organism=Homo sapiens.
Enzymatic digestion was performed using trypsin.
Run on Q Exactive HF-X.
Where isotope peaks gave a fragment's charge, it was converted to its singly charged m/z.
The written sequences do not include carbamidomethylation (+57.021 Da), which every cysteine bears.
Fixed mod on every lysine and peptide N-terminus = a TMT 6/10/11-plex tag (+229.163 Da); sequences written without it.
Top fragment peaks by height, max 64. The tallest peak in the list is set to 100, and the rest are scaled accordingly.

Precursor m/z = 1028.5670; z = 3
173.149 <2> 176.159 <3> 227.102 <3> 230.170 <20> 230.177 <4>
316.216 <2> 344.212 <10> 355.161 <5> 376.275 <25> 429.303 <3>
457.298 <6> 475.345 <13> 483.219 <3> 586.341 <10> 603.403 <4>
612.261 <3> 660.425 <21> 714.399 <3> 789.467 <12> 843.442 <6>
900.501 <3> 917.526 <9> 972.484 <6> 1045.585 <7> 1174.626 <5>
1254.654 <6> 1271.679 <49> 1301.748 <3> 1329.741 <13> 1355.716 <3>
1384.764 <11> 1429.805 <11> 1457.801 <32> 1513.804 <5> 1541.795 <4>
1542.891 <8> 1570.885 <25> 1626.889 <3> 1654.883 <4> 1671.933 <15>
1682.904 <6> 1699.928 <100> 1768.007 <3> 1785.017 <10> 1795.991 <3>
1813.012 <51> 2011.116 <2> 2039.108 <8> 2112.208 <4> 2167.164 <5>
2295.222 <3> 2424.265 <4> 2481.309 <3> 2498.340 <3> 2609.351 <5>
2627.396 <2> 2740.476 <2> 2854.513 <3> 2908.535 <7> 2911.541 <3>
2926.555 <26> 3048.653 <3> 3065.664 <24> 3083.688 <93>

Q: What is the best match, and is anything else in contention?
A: NLEQEEKQLELPEQQEGQVK - 99%

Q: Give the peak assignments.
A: 376.275 [y1+], 475.345 [y2+], 603.403 [y3+], 660.425 [y4+], 789.467 [y5+], 917.526 [y6+], 1045.585 [y7+], 1174.626 [y8+], 1271.679 [y9+], 1384.764 [y10+], 1513.804 [y11+], 1626.889 [y12+], 2112.208 [y14+], 2498.340 [y17+], 2627.396 [y18+], 2740.476 [y19+], 344.212 [b1+], 457.298 [b2+], 586.341 [b3+], 714.399 [b4+], 843.442 [b5+], 972.484 [b6+], 1329.741 [b7+], 1457.801 [b8+], 1570.885 [b9+], 1699.928 [b10+], 1813.012 [b11+], 2039.108 [b13+], 2167.164 [b14+], 2295.222 [b15+], 2424.265 [b16+], 2481.309 [b17+], 2609.351 [b18+], 900.501 [y6-NH3+], 1254.654 [y9-NH3+], 1682.904 [b10-NH3+], 1795.991 [b11-NH3+], 316.216 [a1+], 429.303 [a2+], 1301.748 [a7+], 1429.805 [a8+], 1542.891 [a9+], 1671.933 [a10+], 1785.017 [a11+], 2011.116 [a13+], 3083.688 [parent+], 227.102 [internal PE], 355.161 [internal PEQ], 483.219 [internal PEQQ], 612.261 [internal PEQQE], 230.170 [cleaved tag]

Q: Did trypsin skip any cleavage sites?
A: 1, after K7.

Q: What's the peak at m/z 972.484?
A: You are looking at b6+ at m/z 972.484, which corresponds to the first 6 residues (NLEQEE), charge 1+.